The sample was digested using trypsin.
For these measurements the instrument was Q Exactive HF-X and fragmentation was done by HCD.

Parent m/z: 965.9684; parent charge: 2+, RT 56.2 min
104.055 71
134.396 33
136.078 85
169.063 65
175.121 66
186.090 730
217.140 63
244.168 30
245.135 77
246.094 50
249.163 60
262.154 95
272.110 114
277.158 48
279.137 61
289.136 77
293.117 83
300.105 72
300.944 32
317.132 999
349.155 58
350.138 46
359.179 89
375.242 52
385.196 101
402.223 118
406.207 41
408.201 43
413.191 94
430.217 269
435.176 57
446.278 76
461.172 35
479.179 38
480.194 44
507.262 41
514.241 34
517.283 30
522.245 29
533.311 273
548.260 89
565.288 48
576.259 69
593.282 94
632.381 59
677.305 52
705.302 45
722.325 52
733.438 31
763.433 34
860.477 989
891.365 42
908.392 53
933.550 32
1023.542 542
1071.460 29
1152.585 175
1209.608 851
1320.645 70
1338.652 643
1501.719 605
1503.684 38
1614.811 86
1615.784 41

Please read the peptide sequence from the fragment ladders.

At charge 2+, a precursor m/z of 965.9684 gives a neutral mass of 1929.922 Da.

Stepping through the y ions from the C-terminus, beginning from water plus a proton (19.018):
y1 175.121: +156.103 = R
y2 262.154: +87.033 = S
y3 375.242: +113.088 = L/I
y4 446.278: +71.036 = A
y5 533.311: +87.033 = S
y6 632.381: +99.070 = V
y8 860.477: +228.096 = perhaps D + L/I, or E + V, or M + P, or N + N (order unknown)
y9 1023.542: +163.065 = Y
y10 1152.585: +129.043 = E
y11 1209.608: +57.023 = G
y12 1338.652: +129.044 = E
y13 1501.719: +163.067 = Y
y14 1614.811: +113.092 = L/I
From the end of the y ladder to the whole peptide (MH+): 316.12 = a gap, left open

Series: b; read from: N-terminus; start: a proton (1.007):
b2 186.090: +185.083 = perhaps A + N, or G + Q (order unknown)
b3 317.132: +131.042 = M
b4 430.217: +113.085 = L/I
b5 593.282: +163.065 = Y
b6 722.325: +129.043 = E
b ion 908.392: +186.067 = perhaps W, or A + D, or E + G (order unknown)
b ion 1071.460: +163.068 = Y

Reading, N- to C-terminus: [185.083 Da]MLYEGEY[228.096 Da]VSALSR (unresolved stretches are given as masses). L is written for L/I.

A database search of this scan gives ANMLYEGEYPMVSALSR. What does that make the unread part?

185.083 = AN (calculated 185.080)
228.096 = PM (calculated 228.093)
Peptide mass: 1929.896 Da (calculated).

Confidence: 99%
Assigned peaks:
- immonium M, 104.055
- immonium Y, 136.078
- b2-NH3, 169.063
- y1, 175.121
- b2, 186.090
- internal-ML-CO, 217.140
- internal-ML, 245.135
- internal-NM, 246.094
- internal-LY-CO, 249.163
- y2, 262.154
- internal-LY, 277.158
- a3, 289.136
- internal-YE, 293.117
- b3-NH3, 300.105
- b3, 317.132
- internal-YEG, 350.138
- internal-NML, 359.179
- y3, 375.242
- a4, 402.223
- internal-MLY, 408.201
- b4-NH3, 413.191
- b4, 430.217
- y4, 446.278
- internal-NMLY, 522.245
- y5, 533.311
- a5, 565.288
- b5-NH3, 576.259
- b5, 593.282
- y6, 632.381
- b6-NH3, 705.302
- b6, 722.325
- y8, 860.477
- b8-NH3, 891.365
- b8, 908.392
- y9, 1023.542
- b9, 1071.460
- y10, 1152.585
- y11, 1209.608
- y12-H2O, 1320.645
- y12, 1338.652
- y13, 1501.719
- y14, 1614.811